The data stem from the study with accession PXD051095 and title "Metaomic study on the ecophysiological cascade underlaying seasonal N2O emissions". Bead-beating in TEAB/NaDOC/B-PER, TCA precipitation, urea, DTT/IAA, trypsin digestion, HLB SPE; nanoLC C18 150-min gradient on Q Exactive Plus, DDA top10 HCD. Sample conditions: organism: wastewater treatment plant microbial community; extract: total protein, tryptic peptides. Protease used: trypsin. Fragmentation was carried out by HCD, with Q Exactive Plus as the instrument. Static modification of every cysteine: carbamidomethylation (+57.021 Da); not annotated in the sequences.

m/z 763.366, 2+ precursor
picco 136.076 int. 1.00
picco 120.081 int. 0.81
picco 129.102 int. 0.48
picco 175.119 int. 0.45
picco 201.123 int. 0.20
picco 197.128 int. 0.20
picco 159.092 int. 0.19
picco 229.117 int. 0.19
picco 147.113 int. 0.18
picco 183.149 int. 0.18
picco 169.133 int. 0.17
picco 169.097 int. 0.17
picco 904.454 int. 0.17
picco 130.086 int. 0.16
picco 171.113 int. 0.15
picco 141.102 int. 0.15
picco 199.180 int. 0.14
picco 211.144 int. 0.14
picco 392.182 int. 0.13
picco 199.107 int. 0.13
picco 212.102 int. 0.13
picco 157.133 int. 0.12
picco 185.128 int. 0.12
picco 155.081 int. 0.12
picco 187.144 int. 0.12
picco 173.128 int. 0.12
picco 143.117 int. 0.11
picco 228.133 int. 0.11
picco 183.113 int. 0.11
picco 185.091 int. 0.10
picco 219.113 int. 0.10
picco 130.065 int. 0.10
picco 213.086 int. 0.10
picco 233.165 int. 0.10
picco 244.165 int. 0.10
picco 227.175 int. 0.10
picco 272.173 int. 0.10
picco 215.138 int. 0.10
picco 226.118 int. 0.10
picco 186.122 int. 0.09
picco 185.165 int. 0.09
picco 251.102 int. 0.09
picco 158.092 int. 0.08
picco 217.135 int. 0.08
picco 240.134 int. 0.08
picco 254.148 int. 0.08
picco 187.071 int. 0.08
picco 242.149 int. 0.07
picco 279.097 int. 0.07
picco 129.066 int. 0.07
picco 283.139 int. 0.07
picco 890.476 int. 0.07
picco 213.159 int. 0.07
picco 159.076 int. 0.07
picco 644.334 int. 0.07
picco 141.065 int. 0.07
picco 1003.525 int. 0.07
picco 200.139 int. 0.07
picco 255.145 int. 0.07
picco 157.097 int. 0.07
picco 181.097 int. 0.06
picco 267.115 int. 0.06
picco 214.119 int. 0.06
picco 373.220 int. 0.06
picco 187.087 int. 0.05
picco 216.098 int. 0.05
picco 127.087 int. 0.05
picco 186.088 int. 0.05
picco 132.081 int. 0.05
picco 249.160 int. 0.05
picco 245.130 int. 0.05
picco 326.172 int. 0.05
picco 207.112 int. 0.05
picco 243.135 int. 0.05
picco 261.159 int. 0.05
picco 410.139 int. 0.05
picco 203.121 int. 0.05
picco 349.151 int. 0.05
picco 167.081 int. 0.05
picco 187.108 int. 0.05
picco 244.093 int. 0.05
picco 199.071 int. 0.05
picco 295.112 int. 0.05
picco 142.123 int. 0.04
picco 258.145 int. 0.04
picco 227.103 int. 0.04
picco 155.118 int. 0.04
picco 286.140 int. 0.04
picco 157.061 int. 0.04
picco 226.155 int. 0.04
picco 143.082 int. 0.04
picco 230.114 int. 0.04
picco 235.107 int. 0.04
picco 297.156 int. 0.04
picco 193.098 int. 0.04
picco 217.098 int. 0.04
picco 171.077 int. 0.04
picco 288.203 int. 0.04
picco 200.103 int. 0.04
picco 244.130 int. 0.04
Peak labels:
136.076 imm. Y
158.092 y1-NH3
175.119 y1
201.123 a2
229.117 b2
240.134 internal-VGT-H2O
255.145 y2-NH3
258.145 internal-VGT
272.173 y2
373.220 y3
392.182 b3
410.139 internal-DYM
904.454 y8
1003.525 y9
Candidates, best first: {"IDYMVGTMIETPR": "very likely, 90%"}
Modified residues: none
Elemental formula: C66H108N16O21S2
Calculated mass: 1524.7316 Da
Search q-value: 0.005
Measured neutral mass: 1524.717 Da